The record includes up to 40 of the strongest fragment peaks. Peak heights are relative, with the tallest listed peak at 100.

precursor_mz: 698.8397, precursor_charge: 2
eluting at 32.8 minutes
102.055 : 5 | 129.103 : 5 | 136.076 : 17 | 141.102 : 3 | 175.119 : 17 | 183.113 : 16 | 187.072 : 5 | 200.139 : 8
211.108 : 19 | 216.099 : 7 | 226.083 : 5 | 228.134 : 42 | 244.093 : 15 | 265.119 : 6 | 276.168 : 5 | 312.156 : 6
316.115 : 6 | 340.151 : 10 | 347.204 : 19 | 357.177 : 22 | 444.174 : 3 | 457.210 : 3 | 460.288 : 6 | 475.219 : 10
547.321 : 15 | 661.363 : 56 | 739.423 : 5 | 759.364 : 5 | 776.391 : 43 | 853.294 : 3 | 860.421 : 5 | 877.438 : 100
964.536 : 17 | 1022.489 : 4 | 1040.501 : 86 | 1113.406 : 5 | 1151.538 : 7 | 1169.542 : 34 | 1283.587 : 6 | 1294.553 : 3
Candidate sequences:
1) LNEYTDNSIATR (confidence 99%)
Elemental formula: C58H93N17O23
Theoretical neutral mass: 1395.6630 Da
Precursor mass error: +1.3 ppm
Matched intensity: 85%
Bond coverage: 11 of 11
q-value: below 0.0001
Residues whose order the peaks leave open: none
What each peak is:
102.055 : 5 = E immonium | 129.103 : 5 = n/a | 136.076 : 17 = Y immonium | 141.102 : 3 = n/a | 175.119 : 17 = y1+ | 183.113 : 16 = n/a | 187.072 : 5 = n/a | 200.139 : 8 = a2+
211.108 : 19 = b2-NH3+ | 216.099 : 7 = internal NE-CO | 226.083 : 5 = internal NE-H2O | 228.134 : 42 = b2+ | 244.093 : 15 = internal NE | 265.119 : 6 = internal YT | 276.168 : 5 = y2+ | 312.156 : 6 = n/a
316.115 : 6 = n/a | 340.151 : 10 = b3-NH3+ | 347.204 : 19 = y3+ | 357.177 : 22 = b3+ | 444.174 : 3 = n/a | 457.210 : 3 = n/a | 460.288 : 6 = y4+ | 475.219 : 10 = n/a
547.321 : 15 = y5+ | 661.363 : 56 = y6+ | 739.423 : 5 = n/a | 759.364 : 5 = y7-NH3+ | 776.391 : 43 = y7+ | 853.294 : 3 = n/a | 860.421 : 5 = n/a | 877.438 : 100 = y8+
964.536 : 17 = n/a | 1022.489 : 4 = y9-H2O+ | 1040.501 : 86 = y9+ | 1113.406 : 5 = n/a | 1151.538 : 7 = y10-H2O+ | 1169.542 : 34 = y10+ | 1283.587 : 6 = y11+ | 1294.553 : 3 = n/a

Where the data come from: The specimen is from Schistosoma mansoni. The digesting enzyme was trypsin.